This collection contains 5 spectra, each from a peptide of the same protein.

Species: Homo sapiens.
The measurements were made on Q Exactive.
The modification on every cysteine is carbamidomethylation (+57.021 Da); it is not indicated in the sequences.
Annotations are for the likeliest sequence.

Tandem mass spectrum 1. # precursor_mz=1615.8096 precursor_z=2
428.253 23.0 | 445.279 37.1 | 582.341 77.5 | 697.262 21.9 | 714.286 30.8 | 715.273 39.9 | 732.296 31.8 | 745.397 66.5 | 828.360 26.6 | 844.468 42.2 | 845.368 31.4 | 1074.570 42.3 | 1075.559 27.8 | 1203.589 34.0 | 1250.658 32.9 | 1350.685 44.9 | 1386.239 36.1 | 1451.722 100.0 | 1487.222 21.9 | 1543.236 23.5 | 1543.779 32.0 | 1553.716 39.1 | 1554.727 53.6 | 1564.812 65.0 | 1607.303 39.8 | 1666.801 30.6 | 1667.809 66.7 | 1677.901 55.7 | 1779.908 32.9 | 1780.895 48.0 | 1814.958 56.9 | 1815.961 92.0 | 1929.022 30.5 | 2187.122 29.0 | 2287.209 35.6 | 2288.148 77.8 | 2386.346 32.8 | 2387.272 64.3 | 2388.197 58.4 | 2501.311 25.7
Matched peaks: {"y4": 445.279, "y5": 582.341, "y6": 745.397, "y7": 844.468, "y9": 1074.570, "y10": 1203.589, "y11": 1350.685, "y12": 1451.722, "y13": 1564.812, "y14": 1677.901, "y15": 1814.958, "y19": 2287.209, "b7": 732.296, "b8": 845.368, "b14": 1553.716, "b15": 1666.801, "b16": 1779.908, "y4-17": 428.253, "b7-18": 714.286, "b7-17": 715.273, "b8-17": 828.360, "precursor-17^2": 1607.303, "y9+i": 1075.559, "b14+i": 1554.727, "b16+i": 1780.895, "y15+i": 1815.961}
Rank 1: ANCDASLIVTEELHLITFETEVYHQGLK
Est. probability: 99%

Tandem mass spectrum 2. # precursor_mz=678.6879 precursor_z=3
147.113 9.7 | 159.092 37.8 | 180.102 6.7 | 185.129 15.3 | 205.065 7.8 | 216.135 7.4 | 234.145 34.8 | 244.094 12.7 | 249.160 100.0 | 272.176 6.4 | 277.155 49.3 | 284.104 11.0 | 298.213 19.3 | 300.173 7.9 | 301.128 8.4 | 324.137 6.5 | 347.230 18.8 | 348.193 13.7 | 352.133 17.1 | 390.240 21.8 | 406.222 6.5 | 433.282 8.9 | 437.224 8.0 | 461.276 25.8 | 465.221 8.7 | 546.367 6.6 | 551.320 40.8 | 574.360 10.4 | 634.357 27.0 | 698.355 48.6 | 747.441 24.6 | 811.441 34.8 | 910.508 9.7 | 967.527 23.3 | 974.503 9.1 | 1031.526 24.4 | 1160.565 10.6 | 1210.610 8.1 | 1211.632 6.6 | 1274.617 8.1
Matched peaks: {"y1": 147.113, "y2": 234.145, "y3": 347.230, "y5": 551.320, "y6": 698.355, "y7": 811.441, "y7^2": 406.222, "y8": 974.503, "y9": 1031.526, "y10": 1160.565, "y11": 1274.617, "b2": 277.155, "b3": 390.240, "b4": 461.276, "b5": 574.360, "y2-18": 216.135, "y6-64": 634.357, "y7-64": 747.441, "y8-64": 910.508, "y9-64": 967.527, "y11-64": 1210.610, "a2": 249.160, "a4": 433.282, "a5": 546.367, "internal LA": 185.129, "internal M[+15.9949]G": 205.065, "internal NE": 244.094, "internal LW-28": 272.176, "internal ILA": 298.213, "internal LW": 300.173, "internal WN": 301.128, "internal FIS": 348.193, "internal M[+15.9949]GF": 352.133, "internal IM[+15.9949]GF": 465.221, "imm. W": 159.092, "y11-64+i": 1211.632}
Rank 1: YILALWNEGYIM[+15.9949]GFISK
Est. probability: 99%

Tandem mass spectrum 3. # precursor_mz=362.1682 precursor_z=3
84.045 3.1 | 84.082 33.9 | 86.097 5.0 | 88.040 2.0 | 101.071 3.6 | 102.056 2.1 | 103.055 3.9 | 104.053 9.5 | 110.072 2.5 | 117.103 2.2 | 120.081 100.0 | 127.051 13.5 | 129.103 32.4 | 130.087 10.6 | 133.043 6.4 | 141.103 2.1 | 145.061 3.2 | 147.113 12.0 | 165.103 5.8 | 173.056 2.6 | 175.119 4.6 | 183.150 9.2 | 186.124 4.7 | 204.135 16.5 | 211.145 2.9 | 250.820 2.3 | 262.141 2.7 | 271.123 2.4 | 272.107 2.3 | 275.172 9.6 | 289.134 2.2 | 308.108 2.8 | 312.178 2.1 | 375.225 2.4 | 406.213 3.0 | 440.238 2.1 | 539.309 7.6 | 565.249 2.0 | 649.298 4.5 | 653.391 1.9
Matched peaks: {"y1": 147.113, "y2": 204.135, "y3": 275.172, "y4": 406.213, "y6": 649.298, "b2": 308.108, "b4": 565.249, "y1-18": 129.103, "y1-17": 130.087, "y2-18": 186.124, "internal CK": 289.134, "imm. E-18": 84.045, "imm. K-17": 84.082, "imm. E": 102.056, "imm. M": 104.053, "imm. F": 120.081, "imm. C(cam)": 133.043}
Rank 1: FCKENMAGK
Est. probability: 99%

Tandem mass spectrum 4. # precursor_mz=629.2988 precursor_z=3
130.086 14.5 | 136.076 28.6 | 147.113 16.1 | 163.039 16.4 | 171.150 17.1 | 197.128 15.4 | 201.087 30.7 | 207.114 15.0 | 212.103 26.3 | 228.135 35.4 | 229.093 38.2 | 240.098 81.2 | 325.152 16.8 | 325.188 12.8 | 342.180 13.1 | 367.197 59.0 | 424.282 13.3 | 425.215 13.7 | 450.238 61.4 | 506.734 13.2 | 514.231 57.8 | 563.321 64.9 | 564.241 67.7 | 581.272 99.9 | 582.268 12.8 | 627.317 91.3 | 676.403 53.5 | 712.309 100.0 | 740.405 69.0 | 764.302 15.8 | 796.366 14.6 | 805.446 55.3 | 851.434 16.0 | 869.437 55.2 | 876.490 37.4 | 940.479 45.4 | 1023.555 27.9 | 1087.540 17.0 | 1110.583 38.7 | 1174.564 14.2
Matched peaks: {"y1": 147.113, "y3": 367.197, "y4": 514.231, "y5": 627.317, "y6": 740.405, "y7": 869.437, "y8": 940.479, "y9": 1087.540, "y10": 1174.564, "b2": 240.098, "b5": 581.272, "b6": 712.309, "y1-17": 130.086, "y4-64": 450.238, "y5-64": 563.321, "y6-64": 676.403, "y7-64": 805.446, "y7-18": 851.434, "y8-64": 876.490, "y9-64": 1023.555, "y10-64": 1110.583, "b5-17": 564.241, "a2": 212.103, "a3": 325.188, "internal AE": 201.087, "internal LN": 228.135, "internal NN": 229.093, "internal LNN": 342.180, "imm. Y": 136.076, "b5+i": 582.268}
Rank 1: [-17.0265]-QQLNNMSFAEIIM[+15.9949]GYK
Est. probability: 99%

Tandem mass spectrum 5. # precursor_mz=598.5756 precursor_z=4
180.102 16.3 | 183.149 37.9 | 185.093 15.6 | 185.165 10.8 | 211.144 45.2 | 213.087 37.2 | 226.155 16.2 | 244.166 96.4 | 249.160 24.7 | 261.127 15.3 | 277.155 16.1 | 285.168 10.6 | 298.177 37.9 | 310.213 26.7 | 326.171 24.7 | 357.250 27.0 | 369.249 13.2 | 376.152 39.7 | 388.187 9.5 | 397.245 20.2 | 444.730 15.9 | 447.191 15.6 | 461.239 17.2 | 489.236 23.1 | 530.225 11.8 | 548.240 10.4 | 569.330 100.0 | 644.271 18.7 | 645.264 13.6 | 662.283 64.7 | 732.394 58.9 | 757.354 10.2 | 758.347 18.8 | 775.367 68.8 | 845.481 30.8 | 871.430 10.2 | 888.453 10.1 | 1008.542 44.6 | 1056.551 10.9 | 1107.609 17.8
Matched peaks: {"y2": 244.166, "y3": 357.250, "y5": 569.330, "y5^2": 285.168, "y6": 732.394, "y7": 845.481, "y8": 1008.542, "y9": 1107.609, "b2": 261.127, "b3": 376.152, "b4": 447.191, "b5": 548.240, "b6": 662.283, "b7": 775.367, "b8": 888.453, "y2-18": 226.155, "b5-18": 530.225, "b6-18": 644.271, "b7-18": 757.354, "b7-17": 758.347, "b8-17": 871.430, "b10-18": 1056.551, "internal PL-28": 183.149, "internal SP": 185.093, "internal PL": 211.144, "internal PD": 213.087, "internal YL-28": 249.160, "internal YL": 277.155, "internal SPL": 298.177, "internal PLV": 310.213, "internal PDI": 326.171, "internal LVSP": 397.245, "internal LYPD": 489.236, "b6-18+i": 645.264}
Rank 1: IM[+15.9949]DATNILVSPLVYLYPDIPK
Est. probability: 99%

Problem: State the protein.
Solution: Signal transducer and activator of transcription 3 (STAT3, P40763).

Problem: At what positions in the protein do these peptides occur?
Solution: ANCDASLIVTEELHLITFETEVYHQGLK (424-451), FCKENMAGK (549-557), YILALWNEGYIMGFISK (575-591), QQLNNMSFAEIIMGYK (643-658), IMDATNILVSPLVYLYPDIPK (659-679).

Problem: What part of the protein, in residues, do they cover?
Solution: Residue count: 91 covered of 770 total (12%).